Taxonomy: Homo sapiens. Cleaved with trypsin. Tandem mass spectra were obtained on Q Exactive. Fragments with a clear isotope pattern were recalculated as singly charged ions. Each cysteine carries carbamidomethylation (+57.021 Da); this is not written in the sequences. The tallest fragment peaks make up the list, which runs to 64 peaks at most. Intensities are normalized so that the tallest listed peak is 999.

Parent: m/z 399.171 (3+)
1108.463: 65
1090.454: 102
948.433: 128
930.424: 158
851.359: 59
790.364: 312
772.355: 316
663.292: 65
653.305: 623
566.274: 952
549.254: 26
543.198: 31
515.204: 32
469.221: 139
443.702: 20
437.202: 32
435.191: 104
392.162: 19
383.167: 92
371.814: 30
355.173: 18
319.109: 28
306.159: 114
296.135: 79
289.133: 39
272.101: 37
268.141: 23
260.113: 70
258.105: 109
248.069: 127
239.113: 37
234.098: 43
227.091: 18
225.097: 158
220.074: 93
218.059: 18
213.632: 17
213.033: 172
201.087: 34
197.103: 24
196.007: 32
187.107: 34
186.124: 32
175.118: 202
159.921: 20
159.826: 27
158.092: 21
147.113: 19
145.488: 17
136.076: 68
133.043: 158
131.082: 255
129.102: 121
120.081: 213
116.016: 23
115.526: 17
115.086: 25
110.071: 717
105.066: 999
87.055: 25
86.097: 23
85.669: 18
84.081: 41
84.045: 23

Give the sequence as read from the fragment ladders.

The precursor sits at m/z 399.171 with charge 3+, so the neutral mass is 1194.491 Da.

y ions read from the C-terminal end; the starting point is water plus a proton (19.018):
y1 175.118: +156.100 = R
y2 306.159: +131.041 = M
y3 469.221: +163.062 = Y
y4 566.274: +97.053 = P
y5 653.305: +87.031 = S
y6 790.364: +137.059 = H
y8 948.433: +158.069 = a gap that may be A + S, or G + T (this step gives no order)
y9 1108.463: +160.030 = C(+57.02)
Step from the final y ion to the whole peptide (MH+): 87.04 = S

From the N-terminus, the b series, with one proton (1.007) as its origin:
b2 248.069: +247.062 = a gap that may be C(+57.02) + S (this step gives no order)
b? 543.198: +295.129 = residues not identified by this step

What the steps support is SC[158.069 Da]HSPYMR; they leave the rest open.

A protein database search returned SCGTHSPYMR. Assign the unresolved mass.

Gap 158.069 -> GT (158.069)
The whole peptide comes to 1194.491 Da, against 1194.491 measured.

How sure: near certain, 99%
Fragment annotation: H immonium (110.071), C(cam) immonium (133.043), Y immonium (136.076), y(1)-NH3 (158.092), y(1) (175.118), internal HS-CO (197.103), internal CG (218.059), a(2) (220.074), internal HS (225.097), internal TH (239.113), b(2) (248.069), b(5) 2+ (272.101), y(2)-NH3 (289.133), internal GTH (296.135), y(2) (306.159), internal CGT (319.109), internal GTHS (383.167), internal PYM (392.162), y(7)-H2O 2+ (437.202), y(3) (469.221), a(5) (515.204), b(5) (543.198), y(4) (566.274), y(5) (653.305), y(6)-H2O (772.355), y(6) (790.364), y(8)-H2O (930.424), y(8) (948.433), y(9)-H2O (1090.454), y(9) (1108.463)